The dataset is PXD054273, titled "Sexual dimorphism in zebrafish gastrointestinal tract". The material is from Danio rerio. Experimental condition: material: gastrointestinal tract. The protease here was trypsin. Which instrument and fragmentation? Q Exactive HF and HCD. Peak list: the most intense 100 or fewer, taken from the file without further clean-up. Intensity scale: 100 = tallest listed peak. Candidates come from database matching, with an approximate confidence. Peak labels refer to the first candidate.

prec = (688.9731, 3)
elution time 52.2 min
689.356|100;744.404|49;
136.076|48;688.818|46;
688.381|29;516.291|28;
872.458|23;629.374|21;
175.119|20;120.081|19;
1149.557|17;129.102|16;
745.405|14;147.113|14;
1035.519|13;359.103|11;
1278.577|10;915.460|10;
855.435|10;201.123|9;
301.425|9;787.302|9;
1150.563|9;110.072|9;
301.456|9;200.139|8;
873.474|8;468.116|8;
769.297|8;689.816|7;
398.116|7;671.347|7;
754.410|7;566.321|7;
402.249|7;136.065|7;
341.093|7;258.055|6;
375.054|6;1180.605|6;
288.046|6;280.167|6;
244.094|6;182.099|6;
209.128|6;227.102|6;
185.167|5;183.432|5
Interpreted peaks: 136.076: Y immonium, 175.119: y1, 244.094: int. EN, 258.055: b2, 341.093: b3-H2O, 359.103: b3, 398.116: b4-H2O, 402.249: y3, 516.291: y4, 629.374: y5, 744.404: y6, 745.405: y6 iso1, 769.297: b8-H2O, 787.302: b8, 855.435: y7-NH3, 872.458: y7, 1035.519: y8, 1149.557: y9, 1150.563: y9 iso1
Candidate sequences:
* C(cam)N(-nh3)TGSGNIENYQDINQVR (likely, 75%)
Measured neutral mass: 2063.897 Da